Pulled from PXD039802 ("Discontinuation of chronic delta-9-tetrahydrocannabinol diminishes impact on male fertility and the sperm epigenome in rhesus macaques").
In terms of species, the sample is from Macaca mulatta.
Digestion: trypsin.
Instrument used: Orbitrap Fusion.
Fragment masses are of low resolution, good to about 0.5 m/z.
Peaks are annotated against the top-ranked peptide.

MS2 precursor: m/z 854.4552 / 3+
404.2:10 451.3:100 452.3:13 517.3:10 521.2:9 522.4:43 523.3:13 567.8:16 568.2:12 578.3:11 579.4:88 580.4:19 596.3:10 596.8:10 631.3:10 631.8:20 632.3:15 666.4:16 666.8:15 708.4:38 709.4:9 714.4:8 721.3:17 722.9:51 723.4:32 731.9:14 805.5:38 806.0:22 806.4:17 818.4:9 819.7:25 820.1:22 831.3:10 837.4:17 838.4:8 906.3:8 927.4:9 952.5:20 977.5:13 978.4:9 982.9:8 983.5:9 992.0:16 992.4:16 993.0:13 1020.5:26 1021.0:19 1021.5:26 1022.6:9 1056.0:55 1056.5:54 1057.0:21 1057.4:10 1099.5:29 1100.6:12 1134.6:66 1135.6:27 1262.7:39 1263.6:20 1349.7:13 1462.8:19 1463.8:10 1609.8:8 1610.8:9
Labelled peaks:
mz,ion
404.2,b1
451.3,y1
452.3,y1 13C
517.3,b2
522.4,y2
523.3,y2 13C
579.4,y3
580.4,y3 13C
631.3,b3
631.8,b9^2+
666.4,b10-H2O^2+
708.4,y4
709.4,y4 13C
714.4,y11^2+
722.9,b11-H2O^2+
731.9,b11^2+
805.5,b12^2+
837.4,y5
838.4,y5 13C
927.4,b14^2+
952.5,y6
982.9,b15-H2O^2+
992.0,b15^2+
1020.5,b16^2+
1021.5,b6
1022.6,b6 13C
1056.0,b17^2+
1099.5,y7
1100.6,y7 13C
1134.6,b7
1135.6,b7 13C
1262.7,b9
1263.6,b9 13C
1349.7,b10
1462.8,b11
1463.8,b11 13C
1609.8,b12
1610.8,b12 13C
First choice: [+304.2071]-VLNNM[+15.9949]EIGASLFDEEGAK[+304.2071]
Estimated confidence: 99%
Mods: a TMTpro tag on the N-terminus, oxidation on M5 and a TMTpro tag on K18 | Molecular formula: C99[13C]14H183N23[15N]4O37S | Calculated monoisotopic mass: 2560.3340 Da | Precursor mass error: +3.8 ppm | Intensity explained: 69% | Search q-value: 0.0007 | Order not fixed by the main ion series: N4-E6, G8-A9